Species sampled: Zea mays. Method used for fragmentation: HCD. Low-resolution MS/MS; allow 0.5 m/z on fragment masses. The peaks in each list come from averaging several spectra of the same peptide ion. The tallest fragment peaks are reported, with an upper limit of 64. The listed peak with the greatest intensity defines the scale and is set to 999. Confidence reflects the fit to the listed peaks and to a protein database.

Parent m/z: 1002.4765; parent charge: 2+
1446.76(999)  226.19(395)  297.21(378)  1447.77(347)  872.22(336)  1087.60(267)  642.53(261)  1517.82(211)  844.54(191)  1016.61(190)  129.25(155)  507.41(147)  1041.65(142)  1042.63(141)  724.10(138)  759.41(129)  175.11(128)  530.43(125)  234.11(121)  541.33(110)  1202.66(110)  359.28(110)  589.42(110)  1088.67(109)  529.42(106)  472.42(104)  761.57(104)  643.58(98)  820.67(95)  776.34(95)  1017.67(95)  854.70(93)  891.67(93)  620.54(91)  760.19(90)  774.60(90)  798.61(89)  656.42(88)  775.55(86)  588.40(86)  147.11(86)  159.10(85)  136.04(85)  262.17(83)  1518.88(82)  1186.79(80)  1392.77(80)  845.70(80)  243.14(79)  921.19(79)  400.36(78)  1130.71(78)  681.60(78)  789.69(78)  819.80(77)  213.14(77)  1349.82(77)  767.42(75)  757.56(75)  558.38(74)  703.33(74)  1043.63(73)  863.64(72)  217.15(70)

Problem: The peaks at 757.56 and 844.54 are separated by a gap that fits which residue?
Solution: The gap is 86.98, which matches serine (S), residue mass 87.03.

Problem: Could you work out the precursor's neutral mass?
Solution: Evaluating 2 × (m/z − 1.00728) gives 2002.938 Da.

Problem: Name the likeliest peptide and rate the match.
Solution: NFPQAPFDAGDSDLGPSLR, probability 0.99

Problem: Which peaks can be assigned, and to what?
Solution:
1446.76 y14
1447.77 y14 M+1
872.22 y17 2+
1087.60 y11
642.53 y6
1517.82 y15
844.54 y8
1016.61 y10
724.10 y14 2+
759.41 y15 2+
175.11 y1
530.43 a5
234.11 a2
541.33 b5-NH3
1202.66 y12
359.28 b3
1088.67 y11 M+1
529.42 y5
472.42 y4
643.58 y6 M+1
1017.67 y10 M+1
262.17 b2
1518.88 y15 M+1
845.70 y8 M+1
1349.82 y13
757.56 y7
558.38 b5